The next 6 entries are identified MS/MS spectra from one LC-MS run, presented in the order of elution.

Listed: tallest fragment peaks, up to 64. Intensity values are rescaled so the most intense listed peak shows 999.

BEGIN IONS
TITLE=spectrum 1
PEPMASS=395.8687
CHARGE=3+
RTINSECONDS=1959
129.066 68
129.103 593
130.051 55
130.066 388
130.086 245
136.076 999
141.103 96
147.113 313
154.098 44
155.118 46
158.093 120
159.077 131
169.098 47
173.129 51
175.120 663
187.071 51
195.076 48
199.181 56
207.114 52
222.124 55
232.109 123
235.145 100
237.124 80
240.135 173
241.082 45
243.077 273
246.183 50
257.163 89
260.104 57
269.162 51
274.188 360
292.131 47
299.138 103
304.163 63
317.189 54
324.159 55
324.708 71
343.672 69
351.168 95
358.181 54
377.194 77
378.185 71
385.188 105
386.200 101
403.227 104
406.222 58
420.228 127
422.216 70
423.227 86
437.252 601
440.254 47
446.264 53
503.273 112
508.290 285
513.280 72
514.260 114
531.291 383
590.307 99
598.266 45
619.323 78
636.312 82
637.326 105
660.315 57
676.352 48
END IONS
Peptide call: EKYQEAYVR, probability 98%
Mass error: +1.4 ppm
Protein: Vitellogenin domain-containing protein (101743290, A0A8R2M810)
Precursor neutral mass: 1184.584 Da
Matched peaks: 175.120 is y1 +R; 274.188 is y2 +V; 437.252 is y3 +Y; 508.290 is y4 +A; 158.093 is y1-NH3; 257.163 is y2-NH3; 420.228 is y3-NH3; 619.323 is y5-H2O; 240.135 is b2-H2O; 136.076 is imm(Y)

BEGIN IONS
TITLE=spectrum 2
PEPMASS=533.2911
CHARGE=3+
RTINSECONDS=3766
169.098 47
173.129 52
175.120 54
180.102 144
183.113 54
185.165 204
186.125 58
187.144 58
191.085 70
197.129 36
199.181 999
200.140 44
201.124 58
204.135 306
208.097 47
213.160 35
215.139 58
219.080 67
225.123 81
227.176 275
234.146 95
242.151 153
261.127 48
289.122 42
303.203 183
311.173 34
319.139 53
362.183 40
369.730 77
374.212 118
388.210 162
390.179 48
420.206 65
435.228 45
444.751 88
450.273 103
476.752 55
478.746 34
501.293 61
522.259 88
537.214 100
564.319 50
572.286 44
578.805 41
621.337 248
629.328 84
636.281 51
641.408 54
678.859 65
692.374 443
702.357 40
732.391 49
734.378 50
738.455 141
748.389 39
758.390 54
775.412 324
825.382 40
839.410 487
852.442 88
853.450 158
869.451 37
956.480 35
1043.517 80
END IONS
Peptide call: LQVTLSSHDVNGLSK, probability 90%
Mass error: +2.7 ppm
Precursor neutral mass: 1596.851 Da
Matched peaks: 234.146 is y2 +SK; 732.391 is y7; 869.451 is y8 +H; 435.228 is y8^2; 956.480 is y9 +S; 478.746 is y9^2; 1043.517 is y10 +S; 522.259 is y10^2; 578.805 is y11^2 +L; 629.328 is y12^2 +T; 678.859 is y13^2 +V; 242.151 is b2 +LQ; 734.378 is y14-NH3^2; 225.123 is b2-NH3

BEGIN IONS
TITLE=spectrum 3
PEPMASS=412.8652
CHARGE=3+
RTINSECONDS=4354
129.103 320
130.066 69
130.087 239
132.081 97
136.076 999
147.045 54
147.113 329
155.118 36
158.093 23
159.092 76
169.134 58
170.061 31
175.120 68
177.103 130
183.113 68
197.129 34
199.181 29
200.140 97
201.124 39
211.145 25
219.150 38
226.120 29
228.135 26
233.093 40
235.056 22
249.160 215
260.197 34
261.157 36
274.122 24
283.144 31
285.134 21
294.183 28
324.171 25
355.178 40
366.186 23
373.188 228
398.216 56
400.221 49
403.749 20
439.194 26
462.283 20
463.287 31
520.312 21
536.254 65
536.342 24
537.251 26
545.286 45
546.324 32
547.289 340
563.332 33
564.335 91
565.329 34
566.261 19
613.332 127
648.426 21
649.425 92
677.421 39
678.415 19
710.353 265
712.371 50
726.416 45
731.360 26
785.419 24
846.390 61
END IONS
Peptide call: YNIDWFHNK, probability 99%
Mass error: +1.1 ppm
Precursor neutral mass: 1235.574 Da
Matched peaks: 147.113 is y1 +K; 261.157 is y2 +N; 398.216 is y3 +H; 545.286 is y4 +F; 731.360 is y5 +W; 366.186 is y5^2; 846.390 is y6 +D; 129.103 is y1-H2O; 130.087 is y1-NH3; 373.188 is b3-H2O; 136.076 is imm(Y); 159.092 is imm(W)

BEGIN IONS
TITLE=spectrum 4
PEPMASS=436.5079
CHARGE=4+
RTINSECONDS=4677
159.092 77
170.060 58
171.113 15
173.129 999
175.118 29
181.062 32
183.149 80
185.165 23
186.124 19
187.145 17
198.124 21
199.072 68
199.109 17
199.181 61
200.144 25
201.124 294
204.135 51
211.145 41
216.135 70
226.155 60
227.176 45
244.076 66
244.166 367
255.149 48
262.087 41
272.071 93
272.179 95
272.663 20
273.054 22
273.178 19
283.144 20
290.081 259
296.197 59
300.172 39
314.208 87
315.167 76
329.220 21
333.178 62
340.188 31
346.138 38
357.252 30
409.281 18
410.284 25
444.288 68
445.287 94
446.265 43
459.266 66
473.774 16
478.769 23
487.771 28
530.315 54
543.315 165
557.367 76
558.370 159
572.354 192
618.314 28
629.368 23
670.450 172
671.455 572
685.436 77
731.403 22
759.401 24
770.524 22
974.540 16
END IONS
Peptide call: SKLDGKPTFIIPIEGK, probability 90%
Mass error: +2.7 ppm
Protein: Regucalcin (101745537, A0A8R2AL58)
Precursor neutral mass: 1742.002 Da
Matched peaks: 204.135 is y2 +GK; 333.178 is y3 +E; 446.265 is y4 +I; 543.315 is y5 +P; 216.135 is b2 +SK; 329.220 is b3 +L; 629.368 is b6 +DGK; 974.540 is b9 +PTF; 487.771 is b9^2; 186.124 is y2-H2O; 315.167 is y3-H2O; 198.124 is b2-H2O; 199.109 is b2-NH3; 478.769 is b9-H2O^2
Further peaks fit a co-eluting peptide: TVIISLPK/2 at m/z 435.79, with 201.124 is b2; 244.166 is y2; 314.208 is b3; 357.252 is y3; 557.367 is y5; 670.450 is y6

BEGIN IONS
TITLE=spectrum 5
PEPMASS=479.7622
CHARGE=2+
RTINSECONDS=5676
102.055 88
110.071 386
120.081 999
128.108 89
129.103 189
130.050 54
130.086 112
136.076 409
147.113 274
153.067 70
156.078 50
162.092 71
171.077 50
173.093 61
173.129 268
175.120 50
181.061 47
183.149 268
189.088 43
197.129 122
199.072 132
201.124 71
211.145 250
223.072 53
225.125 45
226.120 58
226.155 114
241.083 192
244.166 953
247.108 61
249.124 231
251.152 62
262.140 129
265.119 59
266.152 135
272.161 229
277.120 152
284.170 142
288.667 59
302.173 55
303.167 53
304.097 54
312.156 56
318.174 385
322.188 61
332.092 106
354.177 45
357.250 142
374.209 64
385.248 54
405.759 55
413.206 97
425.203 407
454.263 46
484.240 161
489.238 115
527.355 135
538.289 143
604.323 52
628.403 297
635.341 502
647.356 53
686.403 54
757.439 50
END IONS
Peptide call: (pyro)-QLVPIYDK, probability 90%
Mass error: -7.6 ppm
Precursor neutral mass: 957.510 Da
Matched peaks: 147.113 is y1 +K; 262.140 is y2 +D; 425.203 is y3 +Y; 538.289 is y4 +I; 635.341 is y5 +P; 318.174 is y5^2; 225.125 is b2 +(pyro)-QL; 129.103 is y1-H2O; 130.086 is y1-NH3; 197.129 is a2; 374.209 is PIY internal; 489.238 is PIYD internal; 136.076 is imm(Y)

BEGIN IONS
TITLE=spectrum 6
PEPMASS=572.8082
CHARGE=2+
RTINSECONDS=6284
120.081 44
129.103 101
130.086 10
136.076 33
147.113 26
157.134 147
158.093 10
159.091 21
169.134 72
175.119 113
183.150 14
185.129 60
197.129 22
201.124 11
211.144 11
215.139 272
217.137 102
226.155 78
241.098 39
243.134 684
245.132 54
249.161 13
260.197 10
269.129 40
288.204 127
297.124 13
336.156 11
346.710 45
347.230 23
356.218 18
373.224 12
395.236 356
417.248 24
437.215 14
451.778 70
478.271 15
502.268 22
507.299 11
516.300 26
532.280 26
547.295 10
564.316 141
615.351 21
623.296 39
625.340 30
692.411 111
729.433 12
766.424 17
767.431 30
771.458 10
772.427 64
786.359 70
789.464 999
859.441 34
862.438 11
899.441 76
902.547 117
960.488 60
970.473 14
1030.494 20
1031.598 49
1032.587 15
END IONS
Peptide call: ALTSFFMSIK, probability 90%
Mass error: +1.8 ppm
Precursor neutral mass: 1143.602 Da
Matched peaks: 147.113 is y1 +K; 260.197 is y2 +I; 347.230 is y3 +S; 478.271 is y4 +M; 625.340 is y5 +F; 859.441 is y7 +SF; 960.488 is y8 +T; 185.129 is b2 +AL; 129.103 is y1-H2O; 130.086 is y1-NH3; 502.268 is b5-H2O; 157.134 is a2; 120.081 is imm(F)
Further peaks fit a co-eluting peptide: IMIYWFDR/2 at m/z 572.29, with 175.119 is y1; 245.132 is b2; 437.215 is y3; 623.296 is y4; 786.359 is y5; 899.441 is y6

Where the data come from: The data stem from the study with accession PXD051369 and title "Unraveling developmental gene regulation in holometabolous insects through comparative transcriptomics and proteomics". Biological source: Bombyx mori. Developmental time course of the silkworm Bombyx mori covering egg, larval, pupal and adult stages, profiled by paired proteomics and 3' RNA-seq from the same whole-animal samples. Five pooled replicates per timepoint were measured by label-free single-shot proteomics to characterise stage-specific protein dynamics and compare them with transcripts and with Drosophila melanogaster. Sample conditions: material: whole animal; time: pupa, day 3 post-pupation; stage: pupa. The protease used was trypsin. The measurements used Orbitrap Exploris 480 as the mass spectrometer and HCD for fragmentation.